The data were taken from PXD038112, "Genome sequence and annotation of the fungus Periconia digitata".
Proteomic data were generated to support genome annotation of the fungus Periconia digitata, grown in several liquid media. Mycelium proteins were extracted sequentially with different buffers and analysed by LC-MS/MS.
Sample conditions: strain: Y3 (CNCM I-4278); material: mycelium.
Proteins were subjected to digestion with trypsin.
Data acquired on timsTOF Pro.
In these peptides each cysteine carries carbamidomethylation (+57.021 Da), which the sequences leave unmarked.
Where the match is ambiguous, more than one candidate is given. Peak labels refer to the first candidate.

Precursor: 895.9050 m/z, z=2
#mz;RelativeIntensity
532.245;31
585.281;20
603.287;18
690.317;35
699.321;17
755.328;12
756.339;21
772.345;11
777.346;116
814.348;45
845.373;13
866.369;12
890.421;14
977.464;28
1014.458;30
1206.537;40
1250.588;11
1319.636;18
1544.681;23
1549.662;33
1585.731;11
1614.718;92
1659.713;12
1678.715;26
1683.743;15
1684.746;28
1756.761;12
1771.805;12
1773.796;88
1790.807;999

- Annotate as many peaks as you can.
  {"1790.81": "precursor", "777.35": "y8", "1614.72": "b15", "814.35": "b7", "1206.54": "y12", "690.32": "y7", "1549.66": "y15", "532.25": "y5", "1014.46": "b9", "977.46": "y10", "1684.75": "b16-NH3", "585.28": "b5", "603.29": "y6", "699.32": "b6", "1683.74": "b16-H2O", "890.42": "y9", "1659.71": "y16-H2O", "772.35": "b14 2+"}

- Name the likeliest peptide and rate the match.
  {"LQDDLNDSISSAHFASA": 0.99}